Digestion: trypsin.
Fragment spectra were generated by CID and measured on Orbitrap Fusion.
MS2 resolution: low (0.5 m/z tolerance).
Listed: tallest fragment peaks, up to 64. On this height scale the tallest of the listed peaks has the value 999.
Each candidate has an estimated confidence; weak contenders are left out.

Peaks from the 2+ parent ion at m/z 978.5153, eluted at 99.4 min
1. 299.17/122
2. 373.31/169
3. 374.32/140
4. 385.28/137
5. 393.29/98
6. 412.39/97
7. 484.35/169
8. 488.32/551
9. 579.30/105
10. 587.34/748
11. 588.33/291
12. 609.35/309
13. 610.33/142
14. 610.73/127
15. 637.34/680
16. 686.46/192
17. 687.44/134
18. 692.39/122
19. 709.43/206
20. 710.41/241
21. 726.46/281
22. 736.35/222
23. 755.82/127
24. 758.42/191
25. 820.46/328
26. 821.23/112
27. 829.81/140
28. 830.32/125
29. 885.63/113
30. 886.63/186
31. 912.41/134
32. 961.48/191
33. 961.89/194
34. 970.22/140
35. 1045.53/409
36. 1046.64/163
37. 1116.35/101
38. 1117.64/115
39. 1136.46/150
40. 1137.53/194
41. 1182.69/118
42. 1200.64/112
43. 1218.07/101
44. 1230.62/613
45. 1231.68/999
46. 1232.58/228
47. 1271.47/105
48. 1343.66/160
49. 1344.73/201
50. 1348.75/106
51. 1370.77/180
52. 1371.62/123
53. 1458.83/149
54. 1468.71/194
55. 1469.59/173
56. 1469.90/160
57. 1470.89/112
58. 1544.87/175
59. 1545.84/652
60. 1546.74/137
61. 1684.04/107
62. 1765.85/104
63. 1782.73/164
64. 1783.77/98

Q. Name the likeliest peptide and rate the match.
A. GQLISNINAC[Carbamidomethyl]QAVVDVVR
Confidence: very high

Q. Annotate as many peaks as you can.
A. 299.17 b3+, 373.31 y3+, 412.39 b4+, 488.32 y4+, 587.34 y5+, 588.33 y5+ M+1, 686.46 y6+, 709.43 b7-NH3+, 726.46 b7+, 820.46 y15-H2O++, 885.63 y8+, 1045.53 y9+, 1046.64 y9+ M+1, 1230.62 y11+, 1343.66 y12+, 1468.71 b14+, 1469.59 b14+ M+1, 1544.87 y14+

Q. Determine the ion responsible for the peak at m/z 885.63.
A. That peak, m/z 885.63, is y8+: the last 8 residues (QAVVDVVR), charge 1+.

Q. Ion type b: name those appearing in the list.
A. b3, b4, b7 and b14.

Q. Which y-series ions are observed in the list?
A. y3, y4, y5, y6, y8, y9, y11, y12 and y14.